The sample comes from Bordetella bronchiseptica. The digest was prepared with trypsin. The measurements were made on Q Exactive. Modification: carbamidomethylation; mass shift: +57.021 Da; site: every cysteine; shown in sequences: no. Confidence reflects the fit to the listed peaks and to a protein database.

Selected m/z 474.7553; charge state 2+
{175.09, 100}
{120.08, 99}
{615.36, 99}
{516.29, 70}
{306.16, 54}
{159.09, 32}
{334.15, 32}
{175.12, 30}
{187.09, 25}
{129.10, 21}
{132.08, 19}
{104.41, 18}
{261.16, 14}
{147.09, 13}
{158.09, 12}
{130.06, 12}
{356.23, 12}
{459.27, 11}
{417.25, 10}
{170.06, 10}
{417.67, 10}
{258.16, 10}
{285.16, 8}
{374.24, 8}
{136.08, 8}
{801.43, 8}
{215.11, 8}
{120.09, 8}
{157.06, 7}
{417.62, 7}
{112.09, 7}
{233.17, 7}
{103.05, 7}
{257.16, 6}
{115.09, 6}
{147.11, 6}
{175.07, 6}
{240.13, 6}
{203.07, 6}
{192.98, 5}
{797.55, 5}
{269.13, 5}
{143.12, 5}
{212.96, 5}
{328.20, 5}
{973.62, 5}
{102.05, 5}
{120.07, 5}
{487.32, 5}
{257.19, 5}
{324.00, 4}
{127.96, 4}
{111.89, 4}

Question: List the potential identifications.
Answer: FWVGGGLGR
Posterior probability: 0.99

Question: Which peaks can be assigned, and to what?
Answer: 120.08: F immonium, 615.36: y7, 516.29: y6, 306.16: a2, 159.09: W immonium, 334.15: b2, 175.12: y1, 158.09: y1-NH3, 459.27: y5, 285.16: int. GGGL, 801.43: y8, 215.11: y2-NH3, 112.09: R-NH3 immonium, 328.20: y3-NH3

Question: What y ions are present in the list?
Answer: y1, y5, y6, y7 and y8.